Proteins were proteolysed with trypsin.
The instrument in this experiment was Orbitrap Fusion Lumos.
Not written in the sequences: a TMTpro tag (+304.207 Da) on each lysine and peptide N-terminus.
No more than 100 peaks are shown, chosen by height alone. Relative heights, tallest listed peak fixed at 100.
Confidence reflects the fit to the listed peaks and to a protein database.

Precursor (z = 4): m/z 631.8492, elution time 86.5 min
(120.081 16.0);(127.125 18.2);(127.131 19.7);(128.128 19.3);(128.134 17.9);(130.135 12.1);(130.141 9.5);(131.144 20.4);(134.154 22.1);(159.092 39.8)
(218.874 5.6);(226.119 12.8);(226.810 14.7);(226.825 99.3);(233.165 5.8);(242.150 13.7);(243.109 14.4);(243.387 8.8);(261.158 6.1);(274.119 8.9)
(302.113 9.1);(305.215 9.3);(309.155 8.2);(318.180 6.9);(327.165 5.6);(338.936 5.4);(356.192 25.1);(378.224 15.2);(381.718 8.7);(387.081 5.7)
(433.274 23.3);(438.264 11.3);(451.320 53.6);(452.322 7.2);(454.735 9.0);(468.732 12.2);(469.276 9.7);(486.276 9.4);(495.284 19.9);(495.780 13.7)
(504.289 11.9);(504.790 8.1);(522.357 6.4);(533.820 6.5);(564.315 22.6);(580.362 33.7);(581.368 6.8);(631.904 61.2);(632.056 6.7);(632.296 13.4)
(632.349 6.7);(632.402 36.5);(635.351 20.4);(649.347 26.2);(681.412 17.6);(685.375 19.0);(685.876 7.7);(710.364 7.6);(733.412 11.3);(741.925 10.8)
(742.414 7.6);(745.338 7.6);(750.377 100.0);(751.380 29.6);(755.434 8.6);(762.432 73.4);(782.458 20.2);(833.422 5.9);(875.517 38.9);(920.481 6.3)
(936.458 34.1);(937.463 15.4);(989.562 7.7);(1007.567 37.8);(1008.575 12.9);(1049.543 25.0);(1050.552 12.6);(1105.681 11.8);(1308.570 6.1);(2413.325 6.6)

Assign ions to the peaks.
451.320 (y1 +K) | 580.362 (y2 +E) | 681.412 (y3 +T) | 782.458 (y4 +T) | 1007.567 (y6 +PQ) | 504.289 (y6^2) | 433.274 (b1 +Q) | 564.315 (b2 +M) | 635.351 (b3 +A) | 750.377 (b4 +D) | 936.458 (b5 +W) | 1049.543 (b6 +L) | 989.562 (y6-H2O) | 495.284 (y6-H2O^2) | 226.119 (internal-PQ) | 242.150 (internal-IQ) | 243.109 (internal-QN) | 274.119 (internal-DW-CO) | 302.113 (internal-DW) | 309.155 (internal-PQT-H2O) | 327.165 (internal-PQT) | 356.192 (internal-IQN) | 469.276 (internal-LIQN) | 159.092 (Imm-W) | 305.215 (cleaved tag) | 127.125 (reporter ion) | 127.131 (reporter ion) | 128.128 (reporter ion) | 128.134 (reporter ion) | 130.135 (reporter ion) | 130.141 (reporter ion) | 131.144 (reporter ion) | 134.154 (reporter ion) | 452.322 (y1 13C) | 504.790 (y6^2 13C) | 581.368 (y2 13C) | 751.380 (b4 13C) | 937.463 (b5 13C) | 1008.575 (y6 13C) | 1050.552 (b6 13C)

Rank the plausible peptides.
QMADWLIQNIPQTTEK (0.99)